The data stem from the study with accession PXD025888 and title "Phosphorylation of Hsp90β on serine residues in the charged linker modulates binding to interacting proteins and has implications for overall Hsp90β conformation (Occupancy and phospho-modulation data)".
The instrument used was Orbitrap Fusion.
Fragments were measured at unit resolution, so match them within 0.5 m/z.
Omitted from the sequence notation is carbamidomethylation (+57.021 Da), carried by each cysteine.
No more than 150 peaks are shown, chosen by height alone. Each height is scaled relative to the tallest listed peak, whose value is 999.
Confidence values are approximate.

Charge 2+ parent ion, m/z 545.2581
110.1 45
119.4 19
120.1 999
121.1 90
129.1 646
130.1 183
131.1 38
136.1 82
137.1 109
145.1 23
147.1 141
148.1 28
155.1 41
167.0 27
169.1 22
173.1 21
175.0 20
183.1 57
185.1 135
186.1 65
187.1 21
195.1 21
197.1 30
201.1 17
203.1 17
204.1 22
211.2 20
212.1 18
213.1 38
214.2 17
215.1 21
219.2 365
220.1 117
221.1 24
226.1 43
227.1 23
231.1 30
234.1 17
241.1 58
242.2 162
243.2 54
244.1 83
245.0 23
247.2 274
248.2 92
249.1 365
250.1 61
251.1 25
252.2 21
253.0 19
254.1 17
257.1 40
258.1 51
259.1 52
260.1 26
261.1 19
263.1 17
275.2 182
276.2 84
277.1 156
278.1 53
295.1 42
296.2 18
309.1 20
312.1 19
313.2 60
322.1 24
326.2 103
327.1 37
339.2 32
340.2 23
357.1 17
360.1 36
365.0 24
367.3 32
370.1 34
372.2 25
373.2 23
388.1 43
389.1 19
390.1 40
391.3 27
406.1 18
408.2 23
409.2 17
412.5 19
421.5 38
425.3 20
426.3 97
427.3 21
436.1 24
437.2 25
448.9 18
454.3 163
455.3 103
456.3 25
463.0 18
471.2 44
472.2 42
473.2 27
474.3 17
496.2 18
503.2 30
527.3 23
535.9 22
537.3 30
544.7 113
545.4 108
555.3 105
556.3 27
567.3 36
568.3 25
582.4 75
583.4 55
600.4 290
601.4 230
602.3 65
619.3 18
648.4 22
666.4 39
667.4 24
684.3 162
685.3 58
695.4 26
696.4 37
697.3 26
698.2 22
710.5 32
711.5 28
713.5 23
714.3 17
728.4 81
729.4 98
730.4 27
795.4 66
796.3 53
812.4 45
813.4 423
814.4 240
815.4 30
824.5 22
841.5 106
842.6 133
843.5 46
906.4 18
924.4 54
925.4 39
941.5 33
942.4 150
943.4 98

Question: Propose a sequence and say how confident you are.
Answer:
1) FEEEELQR[Label:13C(6)15N(4)] (confidence 99%)

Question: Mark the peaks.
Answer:
  185.1 y1
  249.1 a2
  259.1 b2-H2O
  277.1 b2
  313.2 y2
  388.1 b3-H2O
  408.2 y3-H2O
  426.3 y3
  427.3 y3 isotope
  537.3 y4-H2O
  555.3 y4
  556.3 y4 isotope
  666.4 y5-H2O
  684.3 y5
  685.3 y5 isotope
  795.4 y6-H2O
  813.4 y6
  814.4 y6 isotope
  924.4 y7-H2O
  942.4 y7
  943.4 y7 isotope

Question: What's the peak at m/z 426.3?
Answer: The ion y3 accounts for m/z 426.3: the last 3 residues (LQR), charge 1+.

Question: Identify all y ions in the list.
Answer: y1, y2, y3, y4, y5, y6 and y7.

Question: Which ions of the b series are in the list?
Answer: b2.